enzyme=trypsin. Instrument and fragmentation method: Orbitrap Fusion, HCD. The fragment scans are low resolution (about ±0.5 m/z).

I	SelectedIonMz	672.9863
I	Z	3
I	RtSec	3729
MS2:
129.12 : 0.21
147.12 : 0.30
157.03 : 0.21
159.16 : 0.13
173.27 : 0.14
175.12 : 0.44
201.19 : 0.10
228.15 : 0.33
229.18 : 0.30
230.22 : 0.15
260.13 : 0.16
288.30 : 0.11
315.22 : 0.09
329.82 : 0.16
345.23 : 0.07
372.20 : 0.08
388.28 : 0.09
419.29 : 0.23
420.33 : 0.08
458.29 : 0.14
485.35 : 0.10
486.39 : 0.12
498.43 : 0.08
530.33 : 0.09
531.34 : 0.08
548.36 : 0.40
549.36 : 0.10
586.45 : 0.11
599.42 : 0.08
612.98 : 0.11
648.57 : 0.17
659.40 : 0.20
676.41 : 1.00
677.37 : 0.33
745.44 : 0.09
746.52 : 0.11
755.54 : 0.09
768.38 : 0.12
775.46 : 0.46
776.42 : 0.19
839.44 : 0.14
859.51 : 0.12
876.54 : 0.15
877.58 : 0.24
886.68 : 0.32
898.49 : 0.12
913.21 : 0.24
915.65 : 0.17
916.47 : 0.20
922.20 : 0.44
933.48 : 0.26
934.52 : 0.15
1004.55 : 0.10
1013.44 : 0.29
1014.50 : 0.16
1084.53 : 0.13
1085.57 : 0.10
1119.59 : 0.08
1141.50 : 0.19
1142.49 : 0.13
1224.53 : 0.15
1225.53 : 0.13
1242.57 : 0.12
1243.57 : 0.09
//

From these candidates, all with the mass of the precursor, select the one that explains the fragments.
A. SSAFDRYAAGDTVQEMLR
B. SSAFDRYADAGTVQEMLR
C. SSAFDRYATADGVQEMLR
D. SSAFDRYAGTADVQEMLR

Answer B: SSAFDRYADAGTVQEMLR. Matched b and y fragment ions: 17 for A, 19 for B, 14 for C and 15 for D.

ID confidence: confident, 99%
Fragment ions: a2+ at 147.12; y1+ or b2+ at 175.12; b3-H2O+ at 228.15; y2+ at 288.30; y6++ at 388.28; y3+ at 419.29; y3+ M+1 at 420.33; y4-H2O+ at 530.33; y4+ at 548.36; y4+ M+1 at 549.36; b12-H2O++ at 612.98; y5-NH3+ at 659.40; y5+ at 676.41; y13-H2O++ at 746.52; y13++ at 755.54; y6+ at 775.46; y6+ M+1 at 776.42; y7-NH3+ at 859.51; y7+ at 876.54; y15-H2O++ at 877.58; y15++ at 886.68; b8+ at 898.49; y8-NH3+ at 916.47; y16++ or b17++ at 922.20; y8+ at 933.48; y8+ M+1 at 934.52; y9+ at 1004.55; b9+ at 1013.44; b9+ M+1 at 1014.50; b10+ at 1084.53; b10+ M+1 at 1085.57; y10+ at 1119.59; b11+ at 1141.50; b11+ M+1 at 1142.49; b12-H2O+ at 1224.53; b12-H2O+ M+1 at 1225.53; b12+ at 1242.57; b12+ M+1 at 1243.57